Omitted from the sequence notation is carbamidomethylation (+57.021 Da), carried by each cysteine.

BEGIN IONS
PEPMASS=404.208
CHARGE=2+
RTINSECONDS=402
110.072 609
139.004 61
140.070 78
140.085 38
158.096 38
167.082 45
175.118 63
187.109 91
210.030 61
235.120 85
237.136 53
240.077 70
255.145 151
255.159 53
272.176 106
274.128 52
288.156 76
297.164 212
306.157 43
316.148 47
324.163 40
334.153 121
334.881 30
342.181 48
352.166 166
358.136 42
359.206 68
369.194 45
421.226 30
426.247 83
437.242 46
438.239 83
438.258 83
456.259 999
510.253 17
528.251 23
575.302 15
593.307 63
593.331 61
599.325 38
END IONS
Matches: {"DVHPSPR": 0.98}
PTMs: none
Calculated mass: 806.4035 Da
Intensity explained: 75%
Bonds covered: 5 of 6
Interpreted peaks: immonium H at 110.07, y1-NH3 at 158.10, y1 at 175.12, a2 at 187.11, int HP at 235.12, int VH at 237.14, y2-NH3 at 255.15, y2 at 272.18, y5-H2O(2+) at 288.16, y5(2+) at 297.16, a3 at 324.16, b3-H2O at 334.15, y3-NH3 at 342.18, b3 at 352.17, y3 at 359.21, y4-H2O at 438.24, y4 at 456.26, y5-H2O at 575.30, y5 at 593.31

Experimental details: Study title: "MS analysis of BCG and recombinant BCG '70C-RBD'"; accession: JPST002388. The sample: organism: Mycobacterium bovis BCG; medium: Sauton medium; extract: SDS-PAGE gel band, in-gel trypsin digest. Protease for the digest: trypsin. For these measurements the instrument was TripleTOF 5600.